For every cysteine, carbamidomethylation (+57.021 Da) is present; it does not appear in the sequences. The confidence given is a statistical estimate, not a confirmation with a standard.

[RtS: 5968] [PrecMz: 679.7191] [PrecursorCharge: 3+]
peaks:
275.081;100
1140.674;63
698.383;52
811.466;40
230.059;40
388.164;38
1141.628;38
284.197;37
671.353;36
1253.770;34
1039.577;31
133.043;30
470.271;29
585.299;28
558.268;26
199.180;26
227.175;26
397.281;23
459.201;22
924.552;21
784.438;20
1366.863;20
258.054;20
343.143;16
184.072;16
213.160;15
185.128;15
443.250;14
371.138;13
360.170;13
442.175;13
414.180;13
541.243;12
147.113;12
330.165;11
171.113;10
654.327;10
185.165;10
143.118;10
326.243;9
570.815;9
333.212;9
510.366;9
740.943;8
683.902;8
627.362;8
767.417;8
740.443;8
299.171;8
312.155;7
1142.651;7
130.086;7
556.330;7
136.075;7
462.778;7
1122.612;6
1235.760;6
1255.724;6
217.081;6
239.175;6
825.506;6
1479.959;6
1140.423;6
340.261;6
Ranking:
#1 CNIAVILLTDLIIDHSVK: 0.99
Mods: only the fixed ones
Chemical formula: C91H157N23O27S
Mass error: +0.7 ppm
Share of listed intensity explained: 74%
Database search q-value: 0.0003
Source protein: Protein furry homolog-like (FRYL, O94915)
Protein positions: 1596-1613
Taxon: Homo sapiens
Observed mass: 2036.135 Da
Order taken from the database: C1-N2, S16-V17
Marked peaks: 147.11 -> y1, 333.21 -> y3, 470.27 -> y4, 585.30 -> y5, 698.38 -> y6, 811.47 -> y7, 924.55 -> y8, 462.78 -> y8 2+, 1039.58 -> y9, 570.82 -> y10 2+, 627.36 -> y11 2+, 683.90 -> y12 2+, 740.44 -> y13 2+, 275.08 -> b2, 388.16 -> b3, 459.20 -> b4, 558.27 -> b5, 671.35 -> b6, 784.44 -> b7, 130.09 -> y1-NH3, 1122.61 -> y10-H2O, 258.05 -> b2-NH3, 371.14 -> b3-NH3, 442.18 -> b4-NH3, 541.24 -> b5-NH3, 654.33 -> b6-NH3, 767.42 -> b7-NH3, 133.04 -> a1, 360.17 -> a3, 143.12 -> int AV-CO, 171.11 -> int AV, 185.13 -> int IA, 185.17 -> int VI-CO, 199.18 -> int IL-CO, 213.16 -> int VI, 217.08 -> int TD, 227.18 -> int IL, 284.20 -> int IAV, 299.17 -> int NIA, 312.16 -> int LTD-H2O, 326.24 -> int VIL, 330.17 -> int LTD, 340.26 -> int ILL, 397.28 -> int IAVI, 443.25 -> int LLTD, 740.94 -> y13 2+ isotope

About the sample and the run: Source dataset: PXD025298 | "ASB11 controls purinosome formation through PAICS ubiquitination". Sample origin: Homo sapiens. The study asks how the E3 ligase adaptor ASB11 controls purinosome formation through ubiquitination of the purine synthesis enzyme PAICS. Cells overexpressing ASB11 (heavy SILAC) or an empty vector (light SILAC) were treated with MG132 and mixed, and ubiquitinated peptides were enriched to map ASB11 substrates. Sample conditions: material: kidney cells; treatment: proteasome inhibitor MG132; dose: 1 mM; time: 16 hours; medium: SILAC DMEM with 10% dialyzed fetal bovine serum; extract: K-ε-GG ubiquitin remnant peptide enrichment; method: SILAC (heavy Arg10/Lys6 vs light), Orbitrap Elite; silac mix: ASB11 overexpression (heavy) vs empty vector (light). Protein digestion was performed with trypsin. Method used for fragmentation: HCD.